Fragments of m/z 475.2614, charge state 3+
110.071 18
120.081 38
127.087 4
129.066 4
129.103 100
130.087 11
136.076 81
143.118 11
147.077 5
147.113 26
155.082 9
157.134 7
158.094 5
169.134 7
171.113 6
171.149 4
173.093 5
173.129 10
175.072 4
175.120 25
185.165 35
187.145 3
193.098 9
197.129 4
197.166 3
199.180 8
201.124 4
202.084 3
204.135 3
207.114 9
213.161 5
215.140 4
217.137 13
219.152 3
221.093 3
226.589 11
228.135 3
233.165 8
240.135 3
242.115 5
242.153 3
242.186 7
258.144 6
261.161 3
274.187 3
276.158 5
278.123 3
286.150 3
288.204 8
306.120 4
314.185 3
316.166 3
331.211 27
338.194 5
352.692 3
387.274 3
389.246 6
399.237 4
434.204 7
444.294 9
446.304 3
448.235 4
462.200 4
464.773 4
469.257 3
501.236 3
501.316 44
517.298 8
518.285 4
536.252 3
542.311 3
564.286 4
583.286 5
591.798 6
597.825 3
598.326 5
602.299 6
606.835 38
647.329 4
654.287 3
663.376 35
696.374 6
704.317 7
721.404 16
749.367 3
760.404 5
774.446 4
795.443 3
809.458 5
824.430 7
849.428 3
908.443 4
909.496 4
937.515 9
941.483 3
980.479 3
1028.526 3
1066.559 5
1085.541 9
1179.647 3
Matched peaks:
* 175.120 = y1 +R
* 274.187 = y2 +V
* 331.211 = y3 +G
* 444.294 = y4 +L
* 501.316 = y5 +G
* 721.404 = y7 +GY
* 941.483 = y9 +GY
* 1028.526 = y10 +S
* 1085.541 = y11 +G
* 591.798 = y12 2+ +P
* 242.186 = b2 +LK
* 242.153 = b5 2+ +PGS
* 760.404 = b8 +GYG
* 980.479 = b10 +YG
* 158.094 = y1-NH3
* 314.185 = y3-NH3
* 352.692 = y7-NH3 2+
* 583.286 = y12-NH3 2+
* 647.329 = y13-NH3 2+
* 469.257 = prec-H2O 3+
* 202.084 = int. GSG
* 228.135 = int. GLG
* 242.115 = int. PGS
* 462.200 = int. PGSGY
* 136.076 = Imm-Y
Likeliest peptide: LKPGSGYGYGLGVR [99%]
Modifications: none; Elemental formula: C65H102N18O18; Precursor error: +0.3 ppm; Cleavages seen: 11 of 13; Order taken from the database: L1-K2, G6-Y7

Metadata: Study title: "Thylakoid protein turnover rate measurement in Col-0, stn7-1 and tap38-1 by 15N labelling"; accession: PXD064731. Taxon: Arabidopsis thaliana. The sample: strain: Col-0; genotype: wild type; treatment: 15N metabolic labelling. The protease used was trypsin. These are HCD spectra acquired on Orbitrap Exploris 240.